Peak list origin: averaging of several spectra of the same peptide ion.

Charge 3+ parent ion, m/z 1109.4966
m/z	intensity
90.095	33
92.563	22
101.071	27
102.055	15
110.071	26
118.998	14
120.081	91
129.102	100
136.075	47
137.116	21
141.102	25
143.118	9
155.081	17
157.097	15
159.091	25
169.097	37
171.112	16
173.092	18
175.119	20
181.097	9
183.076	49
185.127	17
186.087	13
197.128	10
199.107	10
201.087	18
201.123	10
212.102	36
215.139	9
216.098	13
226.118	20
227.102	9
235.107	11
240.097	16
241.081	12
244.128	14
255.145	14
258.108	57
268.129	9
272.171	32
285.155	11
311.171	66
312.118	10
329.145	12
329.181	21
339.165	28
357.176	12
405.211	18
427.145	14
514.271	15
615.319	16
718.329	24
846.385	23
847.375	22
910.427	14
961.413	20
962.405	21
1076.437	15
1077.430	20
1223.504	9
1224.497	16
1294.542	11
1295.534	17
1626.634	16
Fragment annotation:
- 101.071: Imm-Q
- 102.055: a1
- 120.081: Imm-F
- 173.092: a2
- 175.119: y1
- 183.076: b2-18
- 201.087: b2
- 240.097: b3-18
- 255.145: y2-17
- 258.108: b3
- 272.171: y2
- 285.155: int. GVQ
- 329.145: int. QEA
- 329.181: a4
- 339.165: b4-18
- 357.176: b4
- 514.271: y5
- 615.319: y6
- 718.329: y7
- 846.385: y8
- 847.375: y8 iso1
- 961.413: y9
- 962.405: y9 iso1
- 1076.437: y10
- 1223.504: y11
- 1294.542: y12
- 1295.534: y12 iso1
Peptide: EAGVQEADFLAN[+0.9840]VDKLSEDAFDDQCTGANPR
Estimated confidence: 85%
Runners-up: something else (prob. 15%)
Explained intensity: 45%
Backbone bonds with an ion: 13 of 30

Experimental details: Sample source (organism): Escherichia coli. Fragmentation was done with HCD.